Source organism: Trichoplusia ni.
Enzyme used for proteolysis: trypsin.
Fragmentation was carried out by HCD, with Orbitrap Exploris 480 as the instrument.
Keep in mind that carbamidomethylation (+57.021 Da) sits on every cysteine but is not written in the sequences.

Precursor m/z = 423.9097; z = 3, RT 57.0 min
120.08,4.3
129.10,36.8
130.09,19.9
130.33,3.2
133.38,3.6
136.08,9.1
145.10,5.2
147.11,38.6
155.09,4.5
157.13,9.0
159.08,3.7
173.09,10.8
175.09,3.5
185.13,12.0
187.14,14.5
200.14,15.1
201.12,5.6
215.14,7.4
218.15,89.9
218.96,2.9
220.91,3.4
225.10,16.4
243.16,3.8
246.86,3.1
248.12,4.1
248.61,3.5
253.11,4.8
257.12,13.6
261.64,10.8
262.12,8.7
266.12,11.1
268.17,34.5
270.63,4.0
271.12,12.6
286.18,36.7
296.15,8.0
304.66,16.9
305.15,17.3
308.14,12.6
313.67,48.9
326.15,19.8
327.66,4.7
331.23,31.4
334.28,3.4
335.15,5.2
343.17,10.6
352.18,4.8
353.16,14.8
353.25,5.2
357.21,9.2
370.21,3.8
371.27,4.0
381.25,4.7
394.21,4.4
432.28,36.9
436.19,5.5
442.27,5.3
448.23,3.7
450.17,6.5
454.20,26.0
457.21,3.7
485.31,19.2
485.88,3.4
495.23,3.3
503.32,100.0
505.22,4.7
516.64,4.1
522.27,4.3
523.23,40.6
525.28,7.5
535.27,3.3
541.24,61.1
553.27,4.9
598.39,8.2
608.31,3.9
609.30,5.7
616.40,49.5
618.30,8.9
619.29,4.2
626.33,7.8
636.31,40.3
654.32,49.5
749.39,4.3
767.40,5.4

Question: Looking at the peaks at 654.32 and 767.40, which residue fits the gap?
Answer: The observed gap, 113.08, agrees with the residue mass of leucine or isoleucine (L/I), 113.08.

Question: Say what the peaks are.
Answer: y1-H2O 129.10; y1-NH3 130.09; int AT-CO 145.10; y1 147.11; int LA-CO 157.13; int AT 173.09; int LA 185.13; int TI-CO 187.14; y2-H2O 200.14; y2-NH3 201.12; int TI 215.14; y2 218.15; int SH 225.10; y5-H2O^2 243.16; b5-H2O^2 262.12; int HQ 266.12; int LAT-H2O 268.17; b5^2 271.12; int LAT 286.18; b3-H2O 308.14; b3 326.15; b6^2 327.66; y3 331.23; int SHQ-H2O 335.15; int SHQ 353.16; int ATIA 357.21; y4 432.28; b4-H2O 436.19; int QSLL 442.27; b4 454.20; y5-H2O 485.31; y5 503.32; b5-H2O 523.23; b5 541.24; y6-H2O 598.39; y6 616.40; a6 626.33; b6-H2O 636.31; b6 654.32; b7-H2O 749.39; b7 767.40

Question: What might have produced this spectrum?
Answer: TSHQSLLATIAK
Posterior probability: 0.99

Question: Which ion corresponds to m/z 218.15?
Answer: m/z 218.15 represents y2, namely the last 2 residues (AK), charge 1+.

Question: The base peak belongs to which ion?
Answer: The ion y5 gives the peak at m/z 503.32; it corresponds to the last 5 residues (ATIAK), charge 1+.

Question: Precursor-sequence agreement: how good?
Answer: Expected m/z 423.9102; deviation -1.2 ppm.

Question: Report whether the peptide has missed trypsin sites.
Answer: No.